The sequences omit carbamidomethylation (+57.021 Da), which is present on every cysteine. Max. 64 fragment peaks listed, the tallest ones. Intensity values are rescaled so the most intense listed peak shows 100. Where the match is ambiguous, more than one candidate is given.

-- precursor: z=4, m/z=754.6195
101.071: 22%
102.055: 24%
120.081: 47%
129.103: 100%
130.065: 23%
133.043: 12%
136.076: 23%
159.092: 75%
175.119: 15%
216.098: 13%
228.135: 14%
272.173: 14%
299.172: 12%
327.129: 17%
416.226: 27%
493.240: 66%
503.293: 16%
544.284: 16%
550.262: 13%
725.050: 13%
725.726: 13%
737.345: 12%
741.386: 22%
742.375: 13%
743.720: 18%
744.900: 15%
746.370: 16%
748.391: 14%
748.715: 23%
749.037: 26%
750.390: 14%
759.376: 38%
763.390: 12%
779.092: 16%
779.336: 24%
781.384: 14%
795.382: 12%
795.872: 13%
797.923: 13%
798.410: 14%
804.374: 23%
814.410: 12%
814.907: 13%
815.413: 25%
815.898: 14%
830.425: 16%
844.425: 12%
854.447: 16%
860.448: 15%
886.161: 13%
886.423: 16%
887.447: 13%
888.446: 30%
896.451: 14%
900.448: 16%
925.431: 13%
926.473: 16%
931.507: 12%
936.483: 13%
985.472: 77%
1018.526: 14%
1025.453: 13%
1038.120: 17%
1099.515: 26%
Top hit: QSQVSELKYEGN[Deamidated]WGPLVNPESQQGSPR
Confidence: tentative, 45%
Close rivals: QSQ[Deamidated]VSELKYEGNWGPLVNPESQQGSPR - speculative, 15%; Q[Deamidated]SQVSELKYEGNWGPLVNPESQQGSPR - speculative, 10%; QSQVSELKYEGNWGPLVNPESQQGSPR via the M+1 peak - speculative, 10%
Observed mass: 3014.449 Da
Annotation under the best match: a1+ = 101.071, Imm-E = 102.055, Imm-Y = 136.076, Imm-W = 159.092, y1+ = 175.119, b2+ = 216.098, y2+ = 272.173, b3-NH3+ = 327.129, y4+ = 416.226, y9++ = 493.240, y5+ = 544.284, y10++ = 550.262, y7+ = 759.376, b14++ = 804.374, y9+ = 985.472, y10+ = 1099.515

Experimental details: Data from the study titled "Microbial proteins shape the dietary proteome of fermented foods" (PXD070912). The sample was digested using trypsin. Fragmentation: HCD; instrument: Orbitrap Exploris 480.